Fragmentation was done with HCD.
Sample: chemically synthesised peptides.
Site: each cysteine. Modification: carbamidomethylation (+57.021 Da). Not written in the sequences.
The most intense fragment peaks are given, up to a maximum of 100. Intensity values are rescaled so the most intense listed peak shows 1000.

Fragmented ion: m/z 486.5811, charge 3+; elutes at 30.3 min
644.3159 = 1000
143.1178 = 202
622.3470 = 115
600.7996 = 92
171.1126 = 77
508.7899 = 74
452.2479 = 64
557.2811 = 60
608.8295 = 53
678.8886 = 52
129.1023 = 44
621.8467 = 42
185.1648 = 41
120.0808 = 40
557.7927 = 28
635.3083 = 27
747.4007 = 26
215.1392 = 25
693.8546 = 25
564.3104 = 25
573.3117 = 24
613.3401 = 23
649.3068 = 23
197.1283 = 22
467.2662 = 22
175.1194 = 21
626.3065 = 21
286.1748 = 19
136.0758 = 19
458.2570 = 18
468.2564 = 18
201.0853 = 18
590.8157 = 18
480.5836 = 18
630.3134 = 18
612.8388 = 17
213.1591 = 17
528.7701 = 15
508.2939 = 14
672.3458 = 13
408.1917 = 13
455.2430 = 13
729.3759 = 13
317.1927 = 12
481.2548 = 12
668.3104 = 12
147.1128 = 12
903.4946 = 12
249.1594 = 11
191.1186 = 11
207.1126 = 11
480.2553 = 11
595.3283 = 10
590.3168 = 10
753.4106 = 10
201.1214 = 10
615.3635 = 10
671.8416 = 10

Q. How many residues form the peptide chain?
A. Peptide length = 13 residues.

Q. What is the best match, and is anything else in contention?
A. AVSSGFYVAMNRR
Confidence: 0.99

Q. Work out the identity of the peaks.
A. F immonium (120.0808) | Y immonium (136.0758) | a2+ (143.1178) | b2+ (171.1126) | y1+ (175.1194) | y7++ (455.2430) | p-H2O+++ (480.5836) | y8++ (528.7701) | y9++ (557.2811) | y10++ (600.7996) | y5-NH3+ (630.3134) | y11-H2O++ (635.3083) | y11++ (644.3159) | y12++ (693.8546) | y6-NH3+ (729.3759)

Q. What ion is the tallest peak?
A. The peak at m/z 644.3159 is assigned to y11++, which represents the last 11 residues (SSGFYVAMNRR), charge 2+.

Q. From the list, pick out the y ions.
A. y1, y7, y8, y9, y10, y11 and y12.

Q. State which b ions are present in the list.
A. b2.